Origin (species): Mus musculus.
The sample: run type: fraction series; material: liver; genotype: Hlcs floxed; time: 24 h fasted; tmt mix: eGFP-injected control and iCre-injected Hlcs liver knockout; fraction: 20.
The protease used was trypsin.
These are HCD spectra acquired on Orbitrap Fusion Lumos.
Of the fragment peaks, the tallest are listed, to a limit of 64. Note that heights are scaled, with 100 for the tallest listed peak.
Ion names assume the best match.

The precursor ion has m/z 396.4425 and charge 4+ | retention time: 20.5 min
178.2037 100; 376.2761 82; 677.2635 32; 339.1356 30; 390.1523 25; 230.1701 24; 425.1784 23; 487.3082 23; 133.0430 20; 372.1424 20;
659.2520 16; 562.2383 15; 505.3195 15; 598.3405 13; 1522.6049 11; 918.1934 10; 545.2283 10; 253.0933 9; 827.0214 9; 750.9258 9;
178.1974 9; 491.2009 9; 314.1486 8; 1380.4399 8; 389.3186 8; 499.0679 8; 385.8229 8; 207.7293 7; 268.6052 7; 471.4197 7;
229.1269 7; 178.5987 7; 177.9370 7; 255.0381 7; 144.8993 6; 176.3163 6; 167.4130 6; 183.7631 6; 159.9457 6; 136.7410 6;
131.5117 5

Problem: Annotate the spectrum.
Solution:
* 376.2761 = y1
* 505.3195 = y2
* 253.0933 = b2
* 390.1523 = b3
* 491.2009 = b4
* 562.2383 = b5
* 677.2635 = b6
* 339.1356 = b6 2+
* 487.3082 = y2-H2O
* 372.1424 = b3-H2O
* 659.2520 = b6-H2O
* 425.1784 = internal HTAD
* 133.0430 = immonium C(cam)
* 230.1701 = tag ion

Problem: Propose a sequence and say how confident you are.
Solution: DHHTADLC[Carbamidomethyl]QEK[TMT6plex], high, 99%

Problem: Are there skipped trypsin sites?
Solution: Missed sites: 0.

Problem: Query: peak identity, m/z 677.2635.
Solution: You are looking at b6 at m/z 677.2635, which corresponds to the first 6 residues (DHHTAD), charge 1+.